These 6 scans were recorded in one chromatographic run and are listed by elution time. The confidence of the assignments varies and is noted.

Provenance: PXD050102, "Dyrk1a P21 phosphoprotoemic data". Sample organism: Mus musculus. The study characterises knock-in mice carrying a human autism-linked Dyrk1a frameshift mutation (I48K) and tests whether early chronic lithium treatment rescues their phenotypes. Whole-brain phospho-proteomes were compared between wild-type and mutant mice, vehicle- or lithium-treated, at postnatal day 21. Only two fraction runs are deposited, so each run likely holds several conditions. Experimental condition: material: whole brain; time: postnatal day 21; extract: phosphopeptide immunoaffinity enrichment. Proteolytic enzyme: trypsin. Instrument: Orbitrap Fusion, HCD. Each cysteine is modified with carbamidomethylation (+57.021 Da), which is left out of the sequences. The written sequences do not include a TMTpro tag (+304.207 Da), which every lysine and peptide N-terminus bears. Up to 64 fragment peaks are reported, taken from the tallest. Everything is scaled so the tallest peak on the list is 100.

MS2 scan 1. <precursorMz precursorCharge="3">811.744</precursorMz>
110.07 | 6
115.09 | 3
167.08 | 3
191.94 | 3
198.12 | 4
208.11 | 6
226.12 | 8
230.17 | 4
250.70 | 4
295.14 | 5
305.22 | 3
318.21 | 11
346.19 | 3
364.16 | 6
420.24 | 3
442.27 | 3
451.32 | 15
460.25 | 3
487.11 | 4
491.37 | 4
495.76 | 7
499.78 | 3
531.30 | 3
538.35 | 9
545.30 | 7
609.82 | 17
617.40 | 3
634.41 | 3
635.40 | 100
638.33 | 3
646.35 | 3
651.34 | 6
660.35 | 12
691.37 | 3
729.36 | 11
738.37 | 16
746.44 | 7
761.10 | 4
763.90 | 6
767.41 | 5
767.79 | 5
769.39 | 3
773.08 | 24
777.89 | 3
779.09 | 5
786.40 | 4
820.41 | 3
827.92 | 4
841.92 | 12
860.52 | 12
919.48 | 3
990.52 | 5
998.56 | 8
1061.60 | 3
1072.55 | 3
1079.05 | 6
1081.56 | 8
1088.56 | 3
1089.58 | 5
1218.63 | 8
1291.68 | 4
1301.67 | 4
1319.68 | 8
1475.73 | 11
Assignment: DRDEVAVETSS[+79.9663]PQPSK (90%); DRDEVAVETS[+79.9663]SPQPSK (5%)
Mods: phosphorylation on S11
Explained intensity: 64%
From protein: CBP80/20-dependent translation initiation factor (Ctif, Q6PEE2)
Peak assignments under the best match: 198.12 [internal PQ-CO], 226.12 [internal PQ], 305.22 [tag ion], 318.21 [y3++], 346.19 [b3++], 420.24 [b1], 451.32 [y1], 460.25 [b5++], 495.76 [b6++], 538.35 [y2], 545.30 [b7++], 609.82 [b8++], 617.40 [y3-H2O], 635.40 [y3], 651.34 [b9-H2O++], 660.35 [b9++], 691.37 [b3], 738.37 [b11-H3PO4++], 746.44 [y4-NH3], 779.09 [precursor-H3PO4+++], 820.41 [b4], 860.52 [y5], 919.48 [b5], 990.52 [b6], 1061.60 [a7], 1072.55 [b7-NH3], 1089.58 [b7], 1218.63 [b8], 1291.68 [a9], 1301.67 [b9-H2O], 1319.68 [b9], 1475.73 [b11-H3PO4]

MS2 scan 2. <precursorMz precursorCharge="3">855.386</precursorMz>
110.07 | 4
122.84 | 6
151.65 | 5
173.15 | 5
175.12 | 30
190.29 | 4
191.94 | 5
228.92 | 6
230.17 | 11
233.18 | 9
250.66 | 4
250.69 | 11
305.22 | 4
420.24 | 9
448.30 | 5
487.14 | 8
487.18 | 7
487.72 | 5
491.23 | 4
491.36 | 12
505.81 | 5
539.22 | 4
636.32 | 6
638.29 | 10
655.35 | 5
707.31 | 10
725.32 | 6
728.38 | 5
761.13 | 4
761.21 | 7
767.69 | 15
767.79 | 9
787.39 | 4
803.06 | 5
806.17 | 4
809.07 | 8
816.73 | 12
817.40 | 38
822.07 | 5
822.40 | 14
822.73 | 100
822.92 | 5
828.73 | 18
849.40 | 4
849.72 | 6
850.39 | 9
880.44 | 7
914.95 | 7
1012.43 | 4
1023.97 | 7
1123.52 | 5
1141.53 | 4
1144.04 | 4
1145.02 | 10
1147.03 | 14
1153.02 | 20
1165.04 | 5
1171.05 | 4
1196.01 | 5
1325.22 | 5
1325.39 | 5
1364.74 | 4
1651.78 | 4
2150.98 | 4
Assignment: DSESCESLKDS[+79.9663]FGSGDR (80%); DSESCES[+79.9663]LKDSFGSGDR (15%)
From protein: Phospholipid phosphatase-related protein type 4 (Plppr4, Q7TME0)
Peak assignments under the best match: 175.12 [y1], 305.22 [tag ion], 420.24 [b1], 491.23 [y5], 636.32 [b3], 638.29 [y6], 707.31 [y7-H3PO4], 822.73 [precursor-H3PO4+++], 822.92 [b9++], 849.72 [precursor-NH3+++], 880.44 [b10++], 914.95 [b11-H3PO4++], 1012.43 [b6], 1023.97 [y16-H3PO4++]

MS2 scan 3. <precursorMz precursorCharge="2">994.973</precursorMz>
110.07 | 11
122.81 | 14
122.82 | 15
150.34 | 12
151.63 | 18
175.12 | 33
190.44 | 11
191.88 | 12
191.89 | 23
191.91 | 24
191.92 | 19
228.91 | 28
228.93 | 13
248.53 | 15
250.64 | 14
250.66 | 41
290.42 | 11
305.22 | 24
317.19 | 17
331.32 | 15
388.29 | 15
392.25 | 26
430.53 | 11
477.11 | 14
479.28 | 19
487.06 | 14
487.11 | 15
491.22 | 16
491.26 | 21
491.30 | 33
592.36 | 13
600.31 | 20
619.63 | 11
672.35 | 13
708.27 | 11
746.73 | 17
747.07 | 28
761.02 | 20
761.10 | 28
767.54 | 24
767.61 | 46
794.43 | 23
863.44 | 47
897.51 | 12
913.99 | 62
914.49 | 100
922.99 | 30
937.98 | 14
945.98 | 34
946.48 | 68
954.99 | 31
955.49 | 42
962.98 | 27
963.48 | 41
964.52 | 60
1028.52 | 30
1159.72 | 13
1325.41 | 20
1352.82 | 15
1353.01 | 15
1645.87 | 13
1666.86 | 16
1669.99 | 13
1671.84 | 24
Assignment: SSLSDS[+79.9663]PLM[+15.9949]AGPEAAR (98%)
Mods: phosphorylation on S6 and oxidation on M9
Explained intensity: 31%
From protein: Cyclin-C (Ccnc, Q05BN1)
Peak assignments: 175.12 [y1], 305.22 [tag ion], 317.19 [y3], 392.25 [b1], 479.28 [b2], 592.36 [b3], 600.31 [y6], 794.43 [b5], 863.44 [b6-H3PO4], 945.98 [precursor-H3PO4++], 946.48 [precursor-H3PO4++ isotope], 962.98 [precursor-CH4SO++], 963.48 [precursor-CH4SO++ isotope], 964.52 [y10-CH4SO], 1028.52 [y10]

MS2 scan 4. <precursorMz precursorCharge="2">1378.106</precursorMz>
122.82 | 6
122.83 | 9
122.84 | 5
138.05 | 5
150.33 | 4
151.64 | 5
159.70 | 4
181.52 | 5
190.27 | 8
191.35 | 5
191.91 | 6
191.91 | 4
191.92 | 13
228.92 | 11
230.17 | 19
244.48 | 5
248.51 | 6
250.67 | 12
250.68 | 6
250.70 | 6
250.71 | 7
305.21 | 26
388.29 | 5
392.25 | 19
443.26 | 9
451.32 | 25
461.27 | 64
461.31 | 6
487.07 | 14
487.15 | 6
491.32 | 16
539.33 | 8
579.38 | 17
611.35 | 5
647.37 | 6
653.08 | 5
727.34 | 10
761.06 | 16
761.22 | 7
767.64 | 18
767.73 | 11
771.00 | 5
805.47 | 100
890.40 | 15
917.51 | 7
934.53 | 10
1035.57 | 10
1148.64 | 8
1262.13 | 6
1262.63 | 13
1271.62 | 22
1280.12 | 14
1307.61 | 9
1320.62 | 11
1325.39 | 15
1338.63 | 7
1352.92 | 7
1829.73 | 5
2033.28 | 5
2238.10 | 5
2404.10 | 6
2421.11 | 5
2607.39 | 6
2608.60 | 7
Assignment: SS[+79.9663]PAYCTS[+79.9663]SSDITEPEQK (25%); SS[+79.9663]PAYCTSS[+79.9663]SDITEPEQK (20%); SS[+79.9663]PAYCTSSS[+79.9663]DITEPEQK (20%); SS[+79.9663]PAYCT[+79.9663]SSSDITEPEQK (15%)
Peak assignments under the best match: 305.21 [tag ion], 392.25 [b1], 451.32 [y1], 461.27 [b2-H3PO4], 579.38 [y2], 727.34 [b4], 805.47 [y4], 890.40 [b5], 917.51 [y5-NH3], 934.53 [y5], 1035.57 [y6], 1148.64 [y7]

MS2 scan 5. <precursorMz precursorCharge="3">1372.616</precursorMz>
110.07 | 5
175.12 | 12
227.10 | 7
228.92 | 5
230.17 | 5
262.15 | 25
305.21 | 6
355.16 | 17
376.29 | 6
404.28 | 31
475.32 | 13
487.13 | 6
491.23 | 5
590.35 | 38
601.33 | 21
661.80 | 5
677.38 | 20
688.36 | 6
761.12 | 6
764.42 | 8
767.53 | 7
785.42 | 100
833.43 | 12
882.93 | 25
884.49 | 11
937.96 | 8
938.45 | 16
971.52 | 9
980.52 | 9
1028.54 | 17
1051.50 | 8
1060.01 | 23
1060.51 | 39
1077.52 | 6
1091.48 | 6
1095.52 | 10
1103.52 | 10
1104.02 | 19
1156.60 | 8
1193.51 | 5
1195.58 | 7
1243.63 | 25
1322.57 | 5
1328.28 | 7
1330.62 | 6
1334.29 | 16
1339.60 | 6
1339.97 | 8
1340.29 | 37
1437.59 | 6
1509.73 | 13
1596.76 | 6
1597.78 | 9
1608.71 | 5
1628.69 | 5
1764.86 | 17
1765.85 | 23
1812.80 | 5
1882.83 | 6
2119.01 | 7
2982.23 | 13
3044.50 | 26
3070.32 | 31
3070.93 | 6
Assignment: VADSSS[+79.9663]FDEDSSDALSPEQPASHESQGSVPSPLESR (95%)
Mods: phosphorylation on S6
Explained intensity: 72%
From protein: Myocardin-related transcription factor A (Mrtfa, Q8K4J6)
Peak assignments: 110.07 [imm H], 175.12 [y1], 227.10 [internal PE], 262.15 [y2], 305.21 [tag ion], 355.16 [internal PEQ], 376.29 [a1], 404.28 [b1], 475.32 [b2], 590.35 [b3], 601.33 [y5], 677.38 [b4], 688.36 [y6], 764.42 [b5], 785.42 [y7], 833.43 [b6-H3PO4], 882.93 [y17++], 884.49 [y8], 937.96 [y18-H2O++], 938.45 [y18-NH3++], 971.52 [y9], 1028.54 [y10], 1051.50 [y20-NH3++], 1060.01 [y20++], 1060.51 [y20++ isotope], 1095.52 [b8-H3PO4], 1103.52 [y21++], 1104.02 [y21++ isotope], 1156.60 [y11], 1193.51 [b8], 1195.58 [y23++], 1243.63 [y12], 1339.60 [b10-H3PO4], 1437.59 [b10], 1509.73 [y14], 1596.76 [y15], 1597.78 [y15 isotope], 1628.69 [b13-H3PO4], 1764.86 [y17], 1812.80 [b15-H3PO4], 2119.01 [y20]

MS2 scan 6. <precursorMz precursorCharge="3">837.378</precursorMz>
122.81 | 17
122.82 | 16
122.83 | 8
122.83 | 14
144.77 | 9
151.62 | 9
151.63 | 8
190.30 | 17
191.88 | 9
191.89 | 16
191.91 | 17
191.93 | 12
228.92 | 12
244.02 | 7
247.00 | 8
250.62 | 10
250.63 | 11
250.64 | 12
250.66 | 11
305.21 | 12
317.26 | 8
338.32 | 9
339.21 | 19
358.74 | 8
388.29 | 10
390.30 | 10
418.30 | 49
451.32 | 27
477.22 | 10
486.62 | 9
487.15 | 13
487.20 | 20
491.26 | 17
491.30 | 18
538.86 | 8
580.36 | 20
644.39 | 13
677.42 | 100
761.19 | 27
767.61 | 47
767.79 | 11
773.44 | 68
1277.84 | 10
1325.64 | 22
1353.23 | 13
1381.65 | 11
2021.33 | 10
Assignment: LPEEPS[+79.9663]S[+79.9663]EDEQQPEK (90%)
Mods: phosphorylation on S6 and phosphorylation on S7
Explained intensity: 39%
From protein: Intersectin-1 (Itsn1, Q9Z0R4)
Peak assignments: 305.21 [tag ion], 339.21 [y3++], 390.30 [a1], 418.30 [b1], 451.32 [y1], 580.36 [y2], 644.39 [b3], 677.42 [y3], 773.44 [b4]